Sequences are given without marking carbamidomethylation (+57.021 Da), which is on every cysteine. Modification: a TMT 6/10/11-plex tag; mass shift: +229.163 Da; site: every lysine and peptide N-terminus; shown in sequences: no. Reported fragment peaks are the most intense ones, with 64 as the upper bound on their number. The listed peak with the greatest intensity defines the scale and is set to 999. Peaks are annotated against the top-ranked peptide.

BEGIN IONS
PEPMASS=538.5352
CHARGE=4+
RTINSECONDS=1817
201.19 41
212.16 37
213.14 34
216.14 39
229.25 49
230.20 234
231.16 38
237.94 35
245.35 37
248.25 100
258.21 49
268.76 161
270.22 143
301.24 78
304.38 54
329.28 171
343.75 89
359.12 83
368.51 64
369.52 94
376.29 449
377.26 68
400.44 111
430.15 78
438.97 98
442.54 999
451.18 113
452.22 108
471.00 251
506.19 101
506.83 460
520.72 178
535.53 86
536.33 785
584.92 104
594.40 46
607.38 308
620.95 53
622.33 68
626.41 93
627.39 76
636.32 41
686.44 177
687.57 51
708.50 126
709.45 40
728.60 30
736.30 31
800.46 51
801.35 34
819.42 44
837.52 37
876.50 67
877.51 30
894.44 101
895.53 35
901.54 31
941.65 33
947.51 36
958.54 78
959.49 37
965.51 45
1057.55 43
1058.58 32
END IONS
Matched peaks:
m/z 376.29: y1
m/z 536.33: y2
m/z 268.76: y2²⁺
m/z 607.38: y3
m/z 708.50: y4
m/z 837.52: y5
m/z 894.44: y6
m/z 965.51: y7
m/z 329.28: b1
m/z 442.54: b2
m/z 270.22: b3²⁺
m/z 686.44: b4
m/z 343.75: b4²⁺
m/z 800.46: b5
m/z 901.54: b6
m/z 958.54: b7
m/z 1057.55: b8
m/z 819.42: y5-H2O
m/z 876.50: y6-H2O
m/z 947.51: y7-H2O
m/z 584.92: b9-H2O²⁺
m/z 301.24: a1
m/z 377.26: y1 isotope
m/z 687.57: b4 isotope
m/z 709.45: y4 isotope
m/z 801.35: b5 isotope
m/z 895.53: y6 isotope
m/z 959.49: b7 isotope
m/z 1058.58: b8 isotope
Peptide candidates: {"VLPM(ox)NTGVEAGETACK": "confident"}
Mods: oxidation on M4
Matched intensity: 59%
Bonds covered: 15 of 15
Protein: Ornithine aminotransferase, mitochondrial (Oat, P29758)
Position in protein: 136-151
Species: Mus musculus
Order not fixed by the main ion series: none

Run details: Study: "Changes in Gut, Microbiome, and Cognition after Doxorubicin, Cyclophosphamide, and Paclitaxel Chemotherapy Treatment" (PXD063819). Organism(s): Mus musculus. Mice were treated with chemotherapy (doxorubicin, cyclophosphamide and paclitaxel) to relate intestinal inflammation, gut microbiome changes and cognitive changes. Proteins were quantified in one TMT multiplex combining treated and control samples, split into basic-pH super-fractions. Protease for the digest: trypsin. The mass spectrometer used for acquisition was Orbitrap Eclipse. Expect fragment mass errors of up to 0.5 m/z.